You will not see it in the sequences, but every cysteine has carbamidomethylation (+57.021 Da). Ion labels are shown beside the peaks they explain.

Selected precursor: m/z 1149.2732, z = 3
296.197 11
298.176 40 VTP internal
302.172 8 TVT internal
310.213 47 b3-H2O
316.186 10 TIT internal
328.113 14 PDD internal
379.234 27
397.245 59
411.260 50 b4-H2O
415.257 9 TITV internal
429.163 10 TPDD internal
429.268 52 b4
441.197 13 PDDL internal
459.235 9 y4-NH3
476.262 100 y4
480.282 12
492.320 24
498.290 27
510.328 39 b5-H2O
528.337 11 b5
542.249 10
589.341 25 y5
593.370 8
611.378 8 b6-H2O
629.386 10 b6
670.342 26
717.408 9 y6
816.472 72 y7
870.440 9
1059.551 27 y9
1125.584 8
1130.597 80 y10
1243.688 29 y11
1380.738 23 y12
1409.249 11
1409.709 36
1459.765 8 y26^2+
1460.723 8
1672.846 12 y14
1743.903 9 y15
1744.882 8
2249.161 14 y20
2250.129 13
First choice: LTITVTPDDLKPSIAHAYEHIAQDVQIPGFR [good]
Modifications: none
Error: -1.9 ppm
Intensity explained: 71%
Bonds covered: 14 of 30
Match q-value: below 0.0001
Protein match: Trigger factor (tig, A0AAD3X5Z6)
Position in protein: 16-46
Residues the ladder does not order: L1-T4, P7-K11, P12-H16, Y18-E19, Q23-D24, P28-R31

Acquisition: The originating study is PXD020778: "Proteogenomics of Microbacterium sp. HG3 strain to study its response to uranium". Species sampled: Microbacterium sp. The study examines the proteome of Microbacterium sp. HG3 exposed to 10 µM uranyl nitrate compared with unexposed control cultures. Samples were taken 30 min, 4 h and 24 h after exposure, and spectra were searched against a protein database derived from the strain's complete genome. Sample conditions: strain: HG3. The digest was prepared with trypsin. These spectra were measured on Q Exactive HF.